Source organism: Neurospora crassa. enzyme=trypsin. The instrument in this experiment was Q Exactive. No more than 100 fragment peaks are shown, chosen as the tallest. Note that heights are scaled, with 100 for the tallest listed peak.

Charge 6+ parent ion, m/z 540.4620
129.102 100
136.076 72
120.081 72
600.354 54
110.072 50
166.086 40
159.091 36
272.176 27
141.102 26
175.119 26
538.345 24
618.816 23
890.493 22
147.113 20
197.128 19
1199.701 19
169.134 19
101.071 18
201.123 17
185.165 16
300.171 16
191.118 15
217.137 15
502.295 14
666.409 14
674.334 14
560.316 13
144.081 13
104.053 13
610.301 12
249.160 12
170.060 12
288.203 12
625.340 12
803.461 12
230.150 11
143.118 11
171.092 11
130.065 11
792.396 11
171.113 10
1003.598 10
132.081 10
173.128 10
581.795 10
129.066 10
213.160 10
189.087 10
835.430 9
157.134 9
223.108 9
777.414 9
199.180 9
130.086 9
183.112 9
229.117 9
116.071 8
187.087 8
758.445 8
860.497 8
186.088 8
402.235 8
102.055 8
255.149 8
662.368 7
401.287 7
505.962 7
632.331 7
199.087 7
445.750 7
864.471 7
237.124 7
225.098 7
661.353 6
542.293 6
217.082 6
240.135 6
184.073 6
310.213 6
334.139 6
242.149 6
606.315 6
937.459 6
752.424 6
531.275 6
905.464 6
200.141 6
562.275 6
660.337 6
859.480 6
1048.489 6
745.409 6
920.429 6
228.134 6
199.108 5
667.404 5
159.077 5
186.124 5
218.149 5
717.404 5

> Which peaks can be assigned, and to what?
{"175.119": "y1 +R", "288.203": "y2 +I", "401.287": "y3 +L", "538.345": "y4 +H", "666.409": "y5 +Q", "803.461": "y6 +H", "402.235": "y6^2", "890.493": "y7 +S", "445.750": "y7^2", "502.295": "y8^2 +I", "1199.701": "y10 +PV", "600.354": "y10^2", "758.445": "y13^2 +STK", "505.962": "y13^3", "560.316": "y14^3 +Y", "300.171": "b2 +IW", "792.396": "b6", "905.464": "b7 +I", "581.795": "b9^2 +EQ", "610.301": "b10^2 +G", "674.334": "b11^2 +Q", "272.176": "a2", "169.134": "int. PV-CO", "173.128": "int. IS-CO", "183.112": "int. IS-H2O", "185.165": "int. VI-CO", "186.088": "int. QG", "189.087": "int. ST", "197.128": "int. PV", "200.141": "int. QV-CO", "201.123": "int. IS", "213.160": "int. VI", "225.098": "int. SH", "228.134": "int. QV", "230.150": "int. TK", "310.213": "int. PVI", "101.071": "imm Q", "102.055": "imm E", "110.072": "imm H", "120.081": "imm F", "136.076": "imm Y", "159.091": "imm W"}

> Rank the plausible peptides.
{"IWAFHHIEQGQVIYSTKPVISHQHLIR": "almost certain"}

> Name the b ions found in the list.
b2, b6, b7, b9, b10 and b11.